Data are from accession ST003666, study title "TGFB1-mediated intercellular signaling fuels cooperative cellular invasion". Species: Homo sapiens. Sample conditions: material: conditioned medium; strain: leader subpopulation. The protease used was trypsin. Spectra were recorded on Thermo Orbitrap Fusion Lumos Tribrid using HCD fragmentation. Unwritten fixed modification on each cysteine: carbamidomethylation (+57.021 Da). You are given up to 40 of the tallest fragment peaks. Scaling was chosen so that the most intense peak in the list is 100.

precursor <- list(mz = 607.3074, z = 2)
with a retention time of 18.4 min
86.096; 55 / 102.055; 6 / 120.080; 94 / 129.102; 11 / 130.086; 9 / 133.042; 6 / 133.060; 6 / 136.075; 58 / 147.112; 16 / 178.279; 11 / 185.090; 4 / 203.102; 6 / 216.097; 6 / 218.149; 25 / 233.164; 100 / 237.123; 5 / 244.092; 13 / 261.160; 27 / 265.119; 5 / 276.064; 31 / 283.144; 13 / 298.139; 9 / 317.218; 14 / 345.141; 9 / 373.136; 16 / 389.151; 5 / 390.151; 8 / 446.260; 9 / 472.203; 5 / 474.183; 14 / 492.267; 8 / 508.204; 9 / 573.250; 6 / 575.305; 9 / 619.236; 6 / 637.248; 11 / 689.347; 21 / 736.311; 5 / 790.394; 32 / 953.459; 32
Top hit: LFYTNEEVAK
Estimated probability: 99%
Mods: none
Theoretical neutral mass: 1212.6027 Da
Precursor mass error: -2.0 ppm
Explained intensity: 82%
Bond coverage: 8 of 9
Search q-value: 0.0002
Source protein: Matrin-3 (MATR3, P43243)
Protein's organism: Homo sapiens
Neutral mass: 1212.600 Da
Order not fixed by the main ion series: L1-F2
Labelled peaks: 86.096 (imm. L/I), 102.055 (imm. E), 120.080 (imm. F), 129.102 (y1-H2O), 130.086 (y1-NH3), 136.075 (imm. Y), 147.112 (y1), 216.097 (int(TN)), 218.149 (y2), 233.164 (a2), 237.123 (int(YT-CO)), 244.092 (int(NE)), 261.160 (b2), 265.119 (int(YT)), 317.218 (y3), 345.141 (int(TNE)), 373.136 (int(NEE)), 446.260 (y4), 472.203 (int(NEEV)), 474.183 (int(TNEE)), 508.204 (int(YTNE)), 575.305 (y5), 689.347 (y6), 790.394 (y7), 953.459 (y8)